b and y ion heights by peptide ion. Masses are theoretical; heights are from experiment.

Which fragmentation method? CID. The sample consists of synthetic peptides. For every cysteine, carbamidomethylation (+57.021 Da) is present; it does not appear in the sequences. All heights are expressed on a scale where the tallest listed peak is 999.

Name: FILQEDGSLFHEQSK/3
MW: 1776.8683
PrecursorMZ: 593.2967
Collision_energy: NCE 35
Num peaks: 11
234.145 70 y2
261.160 256 b2
374.244 46 b3
502.302 23 b4
516.759 23 y9^2
574.273 116 y10^2
631.345 23 b5
638.794 163 y11^2
702.823 209 y12^2
759.365 999 y13^2
816.389 93 b14^2

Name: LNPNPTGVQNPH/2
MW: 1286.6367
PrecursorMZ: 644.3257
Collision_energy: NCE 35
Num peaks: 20
228.134 20 b2
253.130 20 y2
367.172 20 y3
425.214 20 y8^2
439.230 20 b4
495.231 30 y4
530.762 999 y10^2
536.283 10 b5
587.784 30 y11^2
594.299 20 y5
637.330 10 b6
651.321 20 y6
694.352 10 b7
752.369 20 y7
793.420 10 b8
849.421 160 y8
921.479 10 b9
1035.522 30 b10
1060.517 80 y10
1132.575 10 b11

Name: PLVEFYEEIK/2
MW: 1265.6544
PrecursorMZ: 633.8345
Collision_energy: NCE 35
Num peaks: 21
211.144 230 b2
260.197 70 y2
310.213 120 b3
341.176 20 y5^2
389.239 70 y3
414.711 40 y6^2
439.255 180 b4
479.232 20 y7^2
518.282 150 y4
528.766 70 y8^2
585.308 120 y9^2
586.324 160 b5
681.345 190 y5
749.387 70 b6
828.414 410 y6
878.429 50 b7
957.456 659 y7
1007.472 270 b8
1056.525 999 y8
1120.556 120 b9
1169.609 130 y9

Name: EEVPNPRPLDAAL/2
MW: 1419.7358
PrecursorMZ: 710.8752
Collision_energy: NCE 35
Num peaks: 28
259.092 180 b2
274.176 10 y3
358.161 120 b3
389.203 50 y4
426.751 20 y8^2
460.235 20 b8^2
483.772 20 y9^2
502.287 20 y5
516.777 40 b9^2
532.298 999 y10^2
569.257 60 b5
574.291 30 b10^2
581.833 290 y11^2
599.340 170 y6
609.809 120 b11^2
645.328 460 b12^2
646.354 380 y12^2
666.309 60 b6
755.441 30 y7
822.410 110 b7
852.494 350 y8
919.463 20 b8
966.537 50 y9
1032.547 60 b9
1063.589 779 y10
1147.574 40 b10
1162.658 30 y11
1218.611 30 b11

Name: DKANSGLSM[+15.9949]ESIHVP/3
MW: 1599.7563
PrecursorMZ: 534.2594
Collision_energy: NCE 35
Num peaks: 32
215.139 30 y2
244.129 40 b2
276.661 30 y5^2
315.166 20 b3
341.182 10 y6^2
343.677 40 b7^2
352.198 150 y3
387.193 70 b8^2
414.700 170 y7^2
429.209 80 b4
458.216 480 y8^2
460.711 130 b9^2
465.282 120 y4
514.758 440 y9^2
516.241 380 b5
525.232 709 b10^2
543.268 20 y10^2
552.314 200 y5
568.748 70 b11^2
573.263 90 b6
586.784 100 y11^2
625.290 140 b12^2
643.806 30 y12^2
679.324 120 y13^2
681.357 240 y6
686.347 340 b7
693.820 380 b13^2
743.354 999 b14^2
773.379 110 b8
828.392 80 y7
915.424 60 y8
920.414 20 b9

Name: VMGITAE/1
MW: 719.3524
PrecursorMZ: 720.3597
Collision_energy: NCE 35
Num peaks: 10
219.098 10 y2
231.116 60 b2
288.138 120 b3
320.145 130 y3
401.222 270 b4
433.229 30 y4
490.251 160 y5
502.269 250 b5
573.307 999 b6
621.291 40 y6

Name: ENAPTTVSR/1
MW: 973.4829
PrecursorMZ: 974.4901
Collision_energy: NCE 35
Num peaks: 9
361.219 30 y3
462.267 50 y4
563.315 20 y5
614.278 10 b6
660.367 240 y6
713.346 90 b7
731.405 140 y7
800.378 10 b8
845.448 999 y8

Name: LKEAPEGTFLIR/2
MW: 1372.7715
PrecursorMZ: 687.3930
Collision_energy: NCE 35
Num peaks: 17
242.186 90 b2
353.716 38 y6^2
371.229 115 b3
401.287 77 y3
442.266 205 b4
466.764 26 y8^2
487.253 179 b9^2
548.355 26 y4
630.851 166 y11^2
649.403 13 y5
668.361 38 b6
706.425 90 y6
835.467 26 y7
932.520 999 y8
1003.557 320 y9
1132.600 487 y10
1199.667 26 b11

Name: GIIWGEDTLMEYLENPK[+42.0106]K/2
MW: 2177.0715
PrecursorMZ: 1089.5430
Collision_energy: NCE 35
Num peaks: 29
414.271 440 y3
470.276 80 b4
527.298 30 b5
528.314 450 y4
656.340 60 b6
657.357 360 y5
770.441 430 y6
771.367 250 b7
826.398 20 y13^2
872.415 140 b8
933.504 519 y7
947.948 999 y15^2
985.499 280 b9
1004.490 410 y16^2
1016.490 30 b17^2
1062.547 519 y8
1116.539 120 b10
1193.587 679 y9
1245.582 280 b11
1306.671 220 y10
1407.719 160 y11
1408.645 400 b12
1521.729 200 b13
1522.746 390 y12
1650.772 290 b14
1651.788 430 y13
1708.810 290 y14
1764.815 270 b15
1894.889 60 y15

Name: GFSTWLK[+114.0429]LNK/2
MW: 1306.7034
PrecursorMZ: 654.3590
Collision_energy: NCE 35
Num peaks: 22
205.097 80 b2
261.156 200 y2
292.129 70 b3
374.240 400 y3
393.177 40 b4
458.274 130 y6^2
467.743 10 b7^2
508.798 260 y7^2
524.285 60 b8^2
552.314 589 y8^2
579.256 210 b5
581.306 80 b9^2
616.378 889 y4
625.848 320 y9^2
692.340 210 b6
729.462 999 y5
915.541 539 y6
934.478 579 b7
1016.589 270 y7
1047.562 390 b8
1103.621 190 y8
1161.605 250 b9

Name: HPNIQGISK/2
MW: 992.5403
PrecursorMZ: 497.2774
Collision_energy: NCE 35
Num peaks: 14
234.145 200 y2
235.119 350 b2
404.250 50 y4
424.225 20 b8^2
428.748 999 y8^2
462.246 10 b4
532.309 30 y5
590.305 20 b5
645.393 90 y6
647.326 20 b6
759.436 440 y7
760.410 250 b7
847.442 50 b8
856.489 500 y8

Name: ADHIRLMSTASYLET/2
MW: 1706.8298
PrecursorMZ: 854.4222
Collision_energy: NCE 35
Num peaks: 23
525.255 10 y4
548.782 20 b10^2
592.298 60 b11^2
593.315 30 b5
612.288 20 y5
673.830 140 b12^2
683.325 10 y6
706.399 30 b6
730.372 430 b13^2
761.390 70 y13^2
784.372 10 y7
794.893 999 b14^2
818.904 10 y14^2
837.440 160 b7
871.404 20 y8
924.472 30 b8
1025.520 60 b9
1096.557 110 b10
1115.529 10 y10
1183.589 60 b11
1271.630 20 y11
1346.652 100 b12
1459.736 40 b13

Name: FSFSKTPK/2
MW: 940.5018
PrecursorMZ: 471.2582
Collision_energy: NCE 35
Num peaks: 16
147.113 120 y1
235.108 410 b2
244.166 909 y2
280.674 40 y5^2
299.155 30 b5^2
345.213 400 y3
349.679 20 b6^2
354.208 719 y6^2
382.176 100 b3
397.724 739 y7^2
560.340 529 y5
597.303 170 b5
698.351 619 b6
707.409 999 y6
794.441 360 y7
795.404 250 b7